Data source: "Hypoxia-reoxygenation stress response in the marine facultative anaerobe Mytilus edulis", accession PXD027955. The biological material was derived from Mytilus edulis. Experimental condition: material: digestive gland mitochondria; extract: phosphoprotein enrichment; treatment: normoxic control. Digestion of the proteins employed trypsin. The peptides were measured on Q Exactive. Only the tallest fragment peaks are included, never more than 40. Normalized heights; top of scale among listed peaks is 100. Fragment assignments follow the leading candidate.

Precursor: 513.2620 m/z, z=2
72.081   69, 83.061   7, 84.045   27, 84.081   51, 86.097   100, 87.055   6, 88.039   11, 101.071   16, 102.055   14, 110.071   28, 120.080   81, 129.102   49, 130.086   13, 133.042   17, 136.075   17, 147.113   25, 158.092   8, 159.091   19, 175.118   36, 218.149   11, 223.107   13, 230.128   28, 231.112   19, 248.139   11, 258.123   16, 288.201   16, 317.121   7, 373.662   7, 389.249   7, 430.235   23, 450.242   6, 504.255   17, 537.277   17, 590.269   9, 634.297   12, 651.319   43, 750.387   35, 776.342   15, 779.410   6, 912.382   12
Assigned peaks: 175.118 = y1+ +R; 450.242 = y3+ +FQ; 537.277 = y4+ +S; 651.319 = y5+ +N; 750.387 = y6+ +V; 158.092 = y1-NH3+; 634.297 = y5-NH3+; 258.123 = b2-H2O+; 101.071 = a1+; 248.139 = a2+; 504.255 = prec-H2O++; 72.081 = immonium V; 84.045 = immonium Q-NH3; 87.055 = immonium N; 120.080 = immonium F
Call: QFVNSFQR
Reliability: 99%
Competing matches: none in contention
PTMs: none
Cleavages seen: 5 of 7
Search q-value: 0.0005
Precursor neutral mass: 1024.509 Da